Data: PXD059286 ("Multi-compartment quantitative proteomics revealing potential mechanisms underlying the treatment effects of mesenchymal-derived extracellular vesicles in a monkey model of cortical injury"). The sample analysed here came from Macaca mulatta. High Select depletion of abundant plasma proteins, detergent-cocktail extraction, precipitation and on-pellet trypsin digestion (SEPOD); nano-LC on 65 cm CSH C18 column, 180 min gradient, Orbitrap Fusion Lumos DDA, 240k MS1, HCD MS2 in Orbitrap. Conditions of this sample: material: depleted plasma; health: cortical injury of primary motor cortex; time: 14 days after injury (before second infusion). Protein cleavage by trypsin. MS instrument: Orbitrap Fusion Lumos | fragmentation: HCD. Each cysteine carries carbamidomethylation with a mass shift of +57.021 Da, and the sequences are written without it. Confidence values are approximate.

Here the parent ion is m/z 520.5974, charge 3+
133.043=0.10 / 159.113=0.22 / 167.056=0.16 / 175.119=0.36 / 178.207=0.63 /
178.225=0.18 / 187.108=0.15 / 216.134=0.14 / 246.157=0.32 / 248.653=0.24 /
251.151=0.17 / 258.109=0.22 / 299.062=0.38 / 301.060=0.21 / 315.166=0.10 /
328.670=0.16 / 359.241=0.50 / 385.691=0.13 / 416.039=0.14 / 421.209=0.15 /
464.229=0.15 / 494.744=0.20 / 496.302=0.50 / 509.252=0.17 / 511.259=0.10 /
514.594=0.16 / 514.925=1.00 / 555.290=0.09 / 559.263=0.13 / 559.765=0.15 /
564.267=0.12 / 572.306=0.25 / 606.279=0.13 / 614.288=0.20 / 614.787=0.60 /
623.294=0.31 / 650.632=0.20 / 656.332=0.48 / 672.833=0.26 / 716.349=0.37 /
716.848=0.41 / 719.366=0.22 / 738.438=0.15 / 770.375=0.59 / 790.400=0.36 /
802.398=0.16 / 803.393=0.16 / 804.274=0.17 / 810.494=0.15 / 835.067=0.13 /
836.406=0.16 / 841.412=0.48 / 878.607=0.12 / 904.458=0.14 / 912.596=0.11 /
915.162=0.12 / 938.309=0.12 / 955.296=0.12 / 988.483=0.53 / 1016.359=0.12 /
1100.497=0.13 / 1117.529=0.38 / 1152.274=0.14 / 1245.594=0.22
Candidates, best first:
- KSVQEFANCHLAR: very high, 99%
Theoretical neutral mass: 1558.7674 Da; Precursor error: +1.9 ppm; Matched intensity: 71%; Observed mass: 1558.770 Da; Order taken from the database: none
Fragment assignments:
m/z 175.119: y1
m/z 246.157: y2
m/z 359.241: y3
m/z 496.302: y4
m/z 248.653: y4++
m/z 656.332: y5
m/z 328.670: y5++
m/z 770.375: y6
m/z 385.691: y6++
m/z 841.412: y7
m/z 421.209: y7++
m/z 988.483: y8
m/z 494.744: y8++
m/z 1117.529: y9
m/z 559.263: y9++
m/z 1245.594: y10
m/z 623.294: y10++
m/z 672.833: y11++
m/z 716.349: y12++
m/z 216.134: b2
m/z 572.306: b5
m/z 719.366: b6
m/z 790.400: b7
m/z 904.458: b8
m/z 1100.497: y9-NH3
m/z 614.288: y10-H2O++
m/z 614.787: y10-NH3++
m/z 514.594: prec-H2O+++
m/z 514.925: prec-NH3+++
m/z 159.113: int. SV-CO
m/z 187.108: int. SV
m/z 251.151: int. HL
m/z 258.109: int. QE
m/z 315.166: int. SVQ
m/z 133.043: Imm-C(cam)
m/z 559.765: y9++ isotope
m/z 716.848: y12++ isotope